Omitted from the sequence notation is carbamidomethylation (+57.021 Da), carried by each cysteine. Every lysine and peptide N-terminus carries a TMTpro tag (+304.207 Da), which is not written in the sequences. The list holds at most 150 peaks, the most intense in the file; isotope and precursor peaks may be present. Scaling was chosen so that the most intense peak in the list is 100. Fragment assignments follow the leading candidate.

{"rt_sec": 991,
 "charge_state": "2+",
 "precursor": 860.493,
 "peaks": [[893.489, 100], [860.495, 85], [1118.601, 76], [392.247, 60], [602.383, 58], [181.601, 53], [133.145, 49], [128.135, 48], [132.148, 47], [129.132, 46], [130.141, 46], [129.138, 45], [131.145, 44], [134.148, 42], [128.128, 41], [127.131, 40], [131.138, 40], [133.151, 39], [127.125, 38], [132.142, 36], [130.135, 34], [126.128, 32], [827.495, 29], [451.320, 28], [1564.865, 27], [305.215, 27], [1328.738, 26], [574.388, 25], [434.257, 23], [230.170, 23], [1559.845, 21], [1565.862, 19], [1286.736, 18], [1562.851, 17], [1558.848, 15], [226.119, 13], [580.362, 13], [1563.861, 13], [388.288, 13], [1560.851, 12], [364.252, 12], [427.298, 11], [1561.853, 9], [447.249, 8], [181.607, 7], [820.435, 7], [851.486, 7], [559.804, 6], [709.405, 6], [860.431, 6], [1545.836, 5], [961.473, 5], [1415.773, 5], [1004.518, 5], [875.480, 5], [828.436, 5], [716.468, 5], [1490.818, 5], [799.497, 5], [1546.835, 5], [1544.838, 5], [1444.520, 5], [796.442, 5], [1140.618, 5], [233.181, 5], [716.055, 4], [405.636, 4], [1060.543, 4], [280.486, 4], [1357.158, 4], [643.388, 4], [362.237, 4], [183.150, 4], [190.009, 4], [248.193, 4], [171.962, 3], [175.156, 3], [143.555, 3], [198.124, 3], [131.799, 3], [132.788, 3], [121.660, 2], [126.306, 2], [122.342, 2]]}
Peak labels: 126.13 reporter, 127.13 reporter, 127.13 reporter, 128.13 reporter, 128.14 reporter, 129.13 reporter, 129.14 reporter, 130.14 reporter, 130.14 reporter, 131.14 reporter, 131.15 reporter, 132.14 reporter, 132.15 reporter, 133.15 reporter, 133.15 reporter, 134.15 reporter, 198.12 internal PQ-CO, 226.12 internal PQ, 305.22 tag ion, 364.25 a1+, 392.25 b1+, 447.25 y5++, 451.32 y1+, 559.80 y7++, 574.39 a3+, 580.36 y2+, 602.38 b3+, 709.41 y3+, 796.44 y4+, 799.50 a5+, 827.50 b5+, 851.49 prec-H2O++, 860.50 prec++, 875.48 y5-H2O+, 893.49 y5+, 1004.52 y6-NH3+, 1118.60 y7+, 1140.62 b8+, 1328.74 y9+
Interpretation: SPLPQPSEEK
Match confidence: 99%
Calculated monoisotopic mass: 1718.9700 Da
Cleavages seen: 7 of 9
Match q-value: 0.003
Protein's organism: Mus musculus
Precursor neutral mass: 1718.971 Da
Order not fixed by the main ion series: P2-L3, P4-Q5

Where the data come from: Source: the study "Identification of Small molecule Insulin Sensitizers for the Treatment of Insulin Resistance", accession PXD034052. Sample organism: Mus musculus. Sample details: multiplex: pooled TMTpro-16plex channels of mixed experimental conditions. Digested with trypsin. Acquisition details: instrument Orbitrap Eclipse, fragmentation HCD.